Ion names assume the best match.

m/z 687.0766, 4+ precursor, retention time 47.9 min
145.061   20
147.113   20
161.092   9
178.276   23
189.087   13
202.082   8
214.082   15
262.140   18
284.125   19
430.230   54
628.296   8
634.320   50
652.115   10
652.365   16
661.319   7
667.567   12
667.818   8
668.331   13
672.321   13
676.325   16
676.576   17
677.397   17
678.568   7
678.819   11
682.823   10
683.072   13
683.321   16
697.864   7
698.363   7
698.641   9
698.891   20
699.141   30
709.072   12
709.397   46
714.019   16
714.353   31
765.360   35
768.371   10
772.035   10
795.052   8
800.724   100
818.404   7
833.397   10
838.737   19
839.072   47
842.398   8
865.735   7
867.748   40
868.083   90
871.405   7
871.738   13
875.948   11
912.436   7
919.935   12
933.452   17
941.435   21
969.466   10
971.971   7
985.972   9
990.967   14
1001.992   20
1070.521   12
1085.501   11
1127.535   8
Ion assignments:
147.113: y1+ +K
262.140: y2+ +D
430.230: y4+ +PA
634.320: y6+ +GF
765.360: y7+ +M
697.864: y12++
875.948: y15++ +QLD
1001.992: y17++ +HD
668.331: y17+++
1070.521: y18++ +H
714.019: y18+++
768.371: y19+++ +Y
800.724: y20+++ +P
838.737: y21+++ +N
867.748: y22+++ +S
145.061: b1+ +[Carbamyl]-T
941.435: b15++
990.967: b16++ +V
214.082: b2-H2O+
682.823: prec-NH3++++
202.082: int SN
284.125: int PAD
683.072: prec-NH3++++ M+1
683.321: prec-NH3++++ M+2
698.363: y12++ M+1
714.353: y18+++ M+1
839.072: y21+++ M+1
868.083: y22+++ M+1
Putative IDs:
- [Carbamyl]-TSNPYHHDQLDRIFNVMGFPADK, tentative

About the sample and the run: The study covers Homo sapiens and Mus musculus. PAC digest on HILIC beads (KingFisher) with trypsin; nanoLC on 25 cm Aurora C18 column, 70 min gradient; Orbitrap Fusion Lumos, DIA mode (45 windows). Proteins were digested with trypsin. Spectra were acquired by HCD fragmentation; the instrument was Orbitrap Fusion Lumos.